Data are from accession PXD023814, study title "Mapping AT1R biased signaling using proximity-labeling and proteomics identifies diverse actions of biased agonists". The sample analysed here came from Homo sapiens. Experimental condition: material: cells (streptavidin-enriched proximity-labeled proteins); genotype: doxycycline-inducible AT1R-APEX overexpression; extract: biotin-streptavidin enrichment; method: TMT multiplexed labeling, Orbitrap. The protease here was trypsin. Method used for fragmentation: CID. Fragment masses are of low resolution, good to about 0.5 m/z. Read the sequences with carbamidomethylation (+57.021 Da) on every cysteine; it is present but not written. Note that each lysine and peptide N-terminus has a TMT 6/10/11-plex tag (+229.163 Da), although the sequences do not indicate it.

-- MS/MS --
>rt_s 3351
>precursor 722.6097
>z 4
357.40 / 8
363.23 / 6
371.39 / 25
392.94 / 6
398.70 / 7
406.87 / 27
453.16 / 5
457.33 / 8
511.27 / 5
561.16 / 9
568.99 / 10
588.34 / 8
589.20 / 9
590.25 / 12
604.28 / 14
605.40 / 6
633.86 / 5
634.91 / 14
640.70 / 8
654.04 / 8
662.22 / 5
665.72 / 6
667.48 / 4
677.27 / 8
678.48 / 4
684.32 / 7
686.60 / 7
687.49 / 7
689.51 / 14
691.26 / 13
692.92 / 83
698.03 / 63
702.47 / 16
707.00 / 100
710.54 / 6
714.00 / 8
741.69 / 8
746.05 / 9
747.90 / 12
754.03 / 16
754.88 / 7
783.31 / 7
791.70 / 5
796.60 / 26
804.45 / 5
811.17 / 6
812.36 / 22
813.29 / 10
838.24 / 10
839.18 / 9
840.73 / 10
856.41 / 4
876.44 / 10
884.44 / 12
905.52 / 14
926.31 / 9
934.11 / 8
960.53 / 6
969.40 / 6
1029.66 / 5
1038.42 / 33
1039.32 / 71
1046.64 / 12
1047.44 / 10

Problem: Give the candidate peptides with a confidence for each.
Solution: NLM[Oxidation]HAPQVADAILGNQMFTHYDR (confidence 0.90) / NLMH[Oxidation]APQVADAILGNQMFTHYDR (confidence 0.05)
The fragments leave the site open.

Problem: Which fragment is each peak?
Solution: y3 453.16 | y4 590.25 | y5 691.26 | y6 838.24 | y7 969.40 | y10^2 634.91 | y12^2 747.90 | y13^2 783.31 | y14^2 840.73 | y14^3 561.16 | y15^2 876.44 | y16^2 926.31 | y18^2 1038.42 | y18^3 692.92 | b2 457.33 | b3 604.28 | b4^2 371.39 | b5 812.36 | b5^2 406.87 | b8^2 568.99 | b12^2 754.03 | b3 13C 605.40 | b5 13C 813.29

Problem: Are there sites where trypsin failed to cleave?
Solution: No.

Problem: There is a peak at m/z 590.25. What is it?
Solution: Ion: y4. m/z: 590.25. Corresponds to the last 4 residues (HYDR), charge 1+.

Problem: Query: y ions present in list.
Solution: y3, y4, y5, y6, y7, y10, y12, y13, y14, y15, y16 and y18.

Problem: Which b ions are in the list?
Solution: b2, b3, b4, b5, b8 and b12.